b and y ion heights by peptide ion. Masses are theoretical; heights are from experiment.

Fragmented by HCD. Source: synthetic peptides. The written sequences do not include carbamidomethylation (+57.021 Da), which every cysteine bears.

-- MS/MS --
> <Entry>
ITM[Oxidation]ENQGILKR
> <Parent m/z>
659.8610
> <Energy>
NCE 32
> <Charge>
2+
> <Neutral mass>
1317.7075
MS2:
603.319 , 100.0 = y10^2
828.505 , 59.8 = y7
175.119 , 59.0 = y1
957.548 , 57.4 = y8
552.795 , 57.0 = y9^2
586.404 , 50.2 = y5
416.298 , 36.4 = y3
714.462 , 29.7 = y6
215.139 , 28.2 = b2
1104.583 , 26.4 = y9
303.214 , 21.1 = y2
529.382 , 9.2 = y4
572.805 , 8.8 = b10^2

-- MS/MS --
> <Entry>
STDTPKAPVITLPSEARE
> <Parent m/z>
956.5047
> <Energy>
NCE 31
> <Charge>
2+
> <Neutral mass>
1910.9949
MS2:
1211.663 , 100.0 = y11
1282.700 , 28.3 = y12
701.346 , 26.8 = b7
688.326 , 22.0 = y6
754.428 , 18.2 = y14^2
902.458 , 14.6 = y8
1507.848 , 14.6 = y14
405.162 , 9.1 = b4
375.199 , 8.7 = y3
1015.542 , 7.9 = y9
804.951 , 6.6 = y15^2
801.410 , 6.2 = y7
189.087 , 5.3 = b2
304.114 , 5.2 = b3
1410.795 , 4.6 = y13
630.309 , 4.2 = b6
1114.610 , 3.7 = y10
1224.683 , 3.1 = b12
705.901 , 2.5 = y13^2
897.468 , 2.0 = b9
1010.552 , 1.9 = b10
882.978 , 1.7 = b17^2
862.465 , 1.6 = y16^2
502.214 , 1.4 = b5
641.854 , 1.3 = y12^2
1537.811 , 1.0 = b15
1111.599 , 0.9 = b11
504.241 , 0.9 = y4
591.273 , 0.9 = y5
304.162 , 0.7 = y2
798.399 , 0.6 = b8
1608.896 , 0.5 = y15
912.989 , 0.5 = y17^2
769.409 , 0.4 = b15^2

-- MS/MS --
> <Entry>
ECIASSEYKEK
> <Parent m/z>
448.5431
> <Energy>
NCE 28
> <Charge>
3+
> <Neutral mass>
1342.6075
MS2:
471.232 , 100.0 = y8^2
435.714 , 54.6 = y7^2
147.113 , 42.5 = y1
527.774 , 41.3 = y9^2
870.420 , 26.1 = y7
783.388 , 20.6 = y6
567.314 , 19.2 = y4
696.356 , 17.4 = y5
392.198 , 16.7 = y6^2
941.457 , 15.6 = y8
290.081 , 12.9 = b2
284.160 , 8.3 = y4^2

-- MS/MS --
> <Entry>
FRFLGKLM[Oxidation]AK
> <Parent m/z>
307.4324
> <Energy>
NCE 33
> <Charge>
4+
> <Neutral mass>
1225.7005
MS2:
304.177 , 100.0 = b2
478.269 , 44.0 = y4
147.113 , 35.8 = y1
218.150 , 28.2 = y2
365.185 , 14.3 = y3
451.245 , 13.1 = b3
332.197 , 8.5 = y6^2
663.386 , 7.1 = y6
303.686 , 5.3 = y5^2

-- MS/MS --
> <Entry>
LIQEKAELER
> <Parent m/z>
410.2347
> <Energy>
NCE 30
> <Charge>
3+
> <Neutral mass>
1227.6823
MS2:
617.325 , 100.0 = y5
745.420 , 55.4 = y6
546.288 , 50.5 = y4
558.306 , 42.1 = y9^2
874.463 , 41.7 = y7
417.246 , 35.5 = y3
175.119 , 33.4 = y1
501.764 , 22.1 = y8^2
373.214 , 19.3 = y6^2
227.175 , 16.0 = b2
304.162 , 13.7 = y2
437.735 , 6.8 = y7^2
1002.521 , 4.1 = y8

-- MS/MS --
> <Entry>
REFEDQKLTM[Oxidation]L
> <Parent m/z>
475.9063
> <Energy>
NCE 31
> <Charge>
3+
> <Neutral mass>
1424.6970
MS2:
677.289 , 100.0 = b5
433.219 , 42.3 = b3
562.262 , 38.7 = b4
805.348 , 34.2 = b6
132.102 , 32.6 = y1
574.291 , 26.3 = b9^2
286.151 , 22.1 = b2
523.767 , 16.3 = b8^2
933.442 , 10.7 = b7
621.364 , 7.0 = y5
279.137 , 6.8 = y2
380.185 , 2.5 = y3

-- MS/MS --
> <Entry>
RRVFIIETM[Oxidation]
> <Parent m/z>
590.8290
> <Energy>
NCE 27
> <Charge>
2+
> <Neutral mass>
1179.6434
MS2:
457.782 , 100.0 = b7^2
166.053 , 68.1 = y1
508.306 , 38.9 = b8^2
267.101 , 36.6 = y2
393.261 , 15.8 = b6^2
914.557 , 11.5 = b7
509.228 , 6.1 = y4
785.514 , 6.0 = b6
396.144 , 5.5 = y3
336.719 , 5.2 = b5^2
313.210 , 4.2 = b2
672.430 , 3.9 = b5

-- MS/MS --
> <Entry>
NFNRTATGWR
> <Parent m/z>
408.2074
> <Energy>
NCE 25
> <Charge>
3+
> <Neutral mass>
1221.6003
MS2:
481.252 , 100.0 = y8^2
554.786 , 56.3 = y9^2
519.267 , 53.6 = y4
418.220 , 41.0 = y3
175.119 , 9.8 = y1
260.137 , 9.5 = y4^2
424.230 , 8.4 = y7^2
590.305 , 7.9 = y5
361.198 , 7.4 = y2
262.119 , 3.5 = b2
691.352 , 3.2 = y6
704.347 , 2.9 = b6
209.614 , 2.5 = y3^2
317.159 , 2.2 = b5^2
633.310 , 1.7 = b5
532.263 , 1.4 = b4
266.635 , 1.0 = b4^2
352.677 , 0.9 = b6^2
181.103 , 0.8 = y2^2
295.656 , 0.6 = y5^2

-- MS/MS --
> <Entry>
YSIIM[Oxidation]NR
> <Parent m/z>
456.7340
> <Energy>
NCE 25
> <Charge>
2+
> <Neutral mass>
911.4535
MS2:
662.365 , 100.0 = y5
549.281 , 99.1 = y4
749.397 , 87.3 = y6
251.103 , 51.7 = b2
436.197 , 43.1 = y3
331.686 , 28.6 = y5^2
289.162 , 8.8 = y2
364.187 , 7.8 = b3
375.202 , 5.1 = y6^2
275.144 , 4.5 = y4^2
175.119 , 2.7 = y1
477.271 , 2.0 = b4
624.306 , 0.4 = b5

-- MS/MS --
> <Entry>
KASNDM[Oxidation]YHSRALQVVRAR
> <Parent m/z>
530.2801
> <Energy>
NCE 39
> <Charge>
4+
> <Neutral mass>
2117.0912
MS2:
175.119 , 100.0 = y1
640.327 , 32.0 = y16^3
664.006 , 28.3 = y17^3
578.357 , 24.9 = y10^2
646.887 , 22.2 = y11^2
728.418 , 21.7 = y12^2
485.948 , 20.2 = y12^3
534.960 , 16.6 = y13^3
431.593 , 14.7 = y11^3
200.139 , 13.6 = b2
246.156 , 13.5 = y2
573.302 , 13.1 = y14^3
611.316 , 12.7 = y15^3
456.791 , 10.3 = y8^2
356.896 , 7.8 = y9^3
385.907 , 6.9 = y10^3
364.730 , 6.5 = y6^2
402.257 , 5.4 = y3
600.394 , 5.3 = y5
287.171 , 3.9 = b3

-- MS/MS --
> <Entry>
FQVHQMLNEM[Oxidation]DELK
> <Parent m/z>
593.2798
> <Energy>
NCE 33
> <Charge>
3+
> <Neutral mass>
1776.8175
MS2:
147.113 , 100.0 = y1
771.361 , 57.0 = b6
640.320 , 43.9 = b5
894.387 , 43.5 = y7
320.664 , 42.4 = b5^2
260.197 , 41.1 = y2
276.134 , 38.5 = b2
389.239 , 36.3 = y3
504.266 , 25.8 = y4
780.344 , 25.0 = y6
702.318 , 21.4 = y11^2
512.262 , 19.2 = b4
651.302 , 19.1 = y5
884.445 , 16.3 = b7
1007.471 , 10.8 = y8
751.853 , 9.1 = y12^2
1266.570 , 8.2 = y10
1138.512 , 6.5 = y9
815.882 , 6.2 = y13^2
564.269 , 4.1 = b9^2
386.184 , 3.5 = b6^2
256.634 , 3.2 = b4^2

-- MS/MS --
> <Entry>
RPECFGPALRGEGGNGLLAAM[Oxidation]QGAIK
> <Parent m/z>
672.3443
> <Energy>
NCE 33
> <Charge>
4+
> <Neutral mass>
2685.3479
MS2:
828.389 , 100.0 = b16^2
884.931 , 62.5 = b17^2
805.424 , 39.0 = y8
734.387 , 24.7 = y7
918.508 , 16.2 = y9
552.595 , 15.9 = b16^3
663.349 , 14.8 = y6
742.857 , 13.4 = b14^2
941.473 , 11.8 = b18^2
147.113 , 8.7 = y1
388.255 , 7.5 = y4
516.314 , 7.2 = y5
799.878 , 6.5 = b15^2
367.697 , 6.2 = y7^2
403.215 , 5.5 = y8^2
747.324 , 5.3 = b6
374.166 , 4.4 = b6^2
459.758 , 4.2 = y9^2
685.835 , 4.0 = b12^2
976.992 , 3.7 = b19^2
260.197 , 3.6 = y2
592.803 , 3.2 = b10^2
543.234 , 3.1 = b4
1012.510 , 2.7 = b20^2
383.204 , 2.3 = b3
331.234 , 2.3 = y3
254.161 , 2.3 = b2
332.178 , 2.1 = y6^2
533.588 , 2.0 = b15^3
690.303 , 1.9 = b5
751.885 , 1.9 = y16^2
714.346 , 1.8 = b13^2
422.692 , 1.4 = b7^2
915.414 , 1.0 = b8
999.033 , 0.9 = y21^2
458.211 , 0.9 = b8^2
1028.498 , 0.8 = b9
627.984 , 0.7 = b18^3
621.314 , 0.6 = b11^2
723.375 , 0.6 = y15^2
514.753 , 0.6 = b9^2
495.574 , 0.5 = b14^3